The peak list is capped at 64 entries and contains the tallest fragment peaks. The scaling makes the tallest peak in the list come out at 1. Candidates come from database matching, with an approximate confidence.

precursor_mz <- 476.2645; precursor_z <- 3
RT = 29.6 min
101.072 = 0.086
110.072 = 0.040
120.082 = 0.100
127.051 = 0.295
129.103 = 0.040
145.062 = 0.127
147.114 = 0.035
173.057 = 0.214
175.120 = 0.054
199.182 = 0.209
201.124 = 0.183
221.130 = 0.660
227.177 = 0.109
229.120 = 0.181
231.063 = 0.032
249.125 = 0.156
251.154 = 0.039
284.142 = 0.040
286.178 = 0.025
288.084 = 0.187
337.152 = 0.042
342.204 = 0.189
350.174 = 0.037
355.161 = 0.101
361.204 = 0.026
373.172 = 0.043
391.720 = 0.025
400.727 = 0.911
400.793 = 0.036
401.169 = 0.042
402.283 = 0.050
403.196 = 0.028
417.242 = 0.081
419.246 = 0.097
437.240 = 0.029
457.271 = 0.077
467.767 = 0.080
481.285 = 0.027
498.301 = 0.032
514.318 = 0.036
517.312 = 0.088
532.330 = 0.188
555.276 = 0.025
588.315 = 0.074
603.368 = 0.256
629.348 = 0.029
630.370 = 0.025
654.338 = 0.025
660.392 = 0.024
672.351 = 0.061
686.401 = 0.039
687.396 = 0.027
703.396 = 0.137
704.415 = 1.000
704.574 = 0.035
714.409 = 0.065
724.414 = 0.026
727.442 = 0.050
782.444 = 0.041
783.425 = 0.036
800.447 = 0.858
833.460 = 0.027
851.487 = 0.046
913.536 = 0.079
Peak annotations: [(147.114, "y1"), (402.283, "y3"), (517.312, "y4"), (703.396, "y5"), (800.447, "y6"), (400.727, "y6^2+"), (913.536, "y7"), (457.271, "y7^2+"), (173.057, "b2"), (288.084, "b3"), (401.169, "b4"), (129.103, "y1-H2O"), (782.444, "y6-H2O"), (783.425, "y6-NH3"), (391.720, "y6-H2O^2+"), (145.062, "a2"), (373.172, "a4"), (342.204, "internal DIL"), (654.338, "internal PWDRV")]
First choice: GDDILIPWDRVK [secure, 99%]
Chemical formula: C65H103N17O19
Calculated monoisotopic mass: 1425.7616 Da
Mass error: +7.0 ppm
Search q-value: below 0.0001
Protein match: Sporulation protein, YlmC/YmxH (DEACI_0179, A0A8S0W563)
Location: 55-66
Species: Acididesulfobacillus acetoxydans
Neutral mass: 1425.772 Da
Residues the ladder does not order: G1-D2, R10-V11

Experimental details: The biological source of the sample is Acididesulfobacillus acetoxydans. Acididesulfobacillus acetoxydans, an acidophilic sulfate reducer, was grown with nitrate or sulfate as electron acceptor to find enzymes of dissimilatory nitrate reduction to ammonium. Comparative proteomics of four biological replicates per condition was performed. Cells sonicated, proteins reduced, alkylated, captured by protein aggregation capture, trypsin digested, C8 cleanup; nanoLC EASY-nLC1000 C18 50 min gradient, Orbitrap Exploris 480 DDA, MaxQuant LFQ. Sample details: strain: DSM 29876; material: cells; medium: anoxic basal medium with glycerol and yeast extract; time: mid-exponential phase; treatment: nitrate as electron acceptor (20 mM nitrate). For digestion, trypsin was used. Fragment spectra were generated by HCD and measured on Orbitrap Exploris 480.